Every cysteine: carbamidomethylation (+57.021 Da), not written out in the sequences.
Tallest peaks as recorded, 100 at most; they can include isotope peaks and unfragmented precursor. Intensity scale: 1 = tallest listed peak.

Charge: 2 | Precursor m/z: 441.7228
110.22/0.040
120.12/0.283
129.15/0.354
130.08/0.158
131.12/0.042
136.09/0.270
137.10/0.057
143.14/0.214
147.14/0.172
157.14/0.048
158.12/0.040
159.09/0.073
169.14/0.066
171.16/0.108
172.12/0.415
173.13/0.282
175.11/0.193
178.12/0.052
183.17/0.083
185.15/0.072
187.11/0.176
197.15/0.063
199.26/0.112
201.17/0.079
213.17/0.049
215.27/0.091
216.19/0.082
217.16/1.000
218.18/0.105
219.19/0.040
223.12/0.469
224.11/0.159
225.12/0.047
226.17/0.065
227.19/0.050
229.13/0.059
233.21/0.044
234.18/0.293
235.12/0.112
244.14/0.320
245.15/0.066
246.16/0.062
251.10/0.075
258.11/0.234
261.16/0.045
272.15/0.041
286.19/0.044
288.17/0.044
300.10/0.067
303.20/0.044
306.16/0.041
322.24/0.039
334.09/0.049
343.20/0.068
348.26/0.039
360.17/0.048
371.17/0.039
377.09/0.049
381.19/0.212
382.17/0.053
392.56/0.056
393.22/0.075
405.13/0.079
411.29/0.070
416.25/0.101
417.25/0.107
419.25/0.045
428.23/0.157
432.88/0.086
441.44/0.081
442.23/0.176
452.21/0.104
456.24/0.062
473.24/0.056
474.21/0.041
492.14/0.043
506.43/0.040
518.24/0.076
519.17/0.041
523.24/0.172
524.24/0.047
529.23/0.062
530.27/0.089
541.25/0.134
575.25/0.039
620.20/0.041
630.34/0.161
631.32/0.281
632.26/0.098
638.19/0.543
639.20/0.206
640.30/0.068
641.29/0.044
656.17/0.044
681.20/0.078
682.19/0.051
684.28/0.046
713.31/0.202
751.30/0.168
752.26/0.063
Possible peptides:
1. MIDAAFSK 99%
Mods: none | Calculated monoisotopic mass: 881.4317 Da | Precursor mass error: -0.7 ppm | Intensity explained: 35% | Organism: Drosophila melanogaster
Fragment assignments: 147.14 y1, 234.18 y2, 381.19 y3, 452.21 y4, 523.24 y5, 638.19 y6, 751.30 y7, 360.17 b3, 129.15 y1-H2O, 631.32 b6-H2O, 217.16 a2, 432.88 parent-H2O^2, 120.12 immonium F, 382.17 y3 isotope, 524.24 y5 isotope, 632.26 b6-H2O isotope, 639.20 y6 isotope, 752.26 y7 isotope

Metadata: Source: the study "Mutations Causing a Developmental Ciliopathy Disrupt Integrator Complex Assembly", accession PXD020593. Species in the dataset: Drosophila melanogaster and Homo sapiens. The peptides come from proteins digested with trypsin. MS/MS acquired on Orbitrap Fusion. The fragment scans are low resolution (about ±0.5 m/z).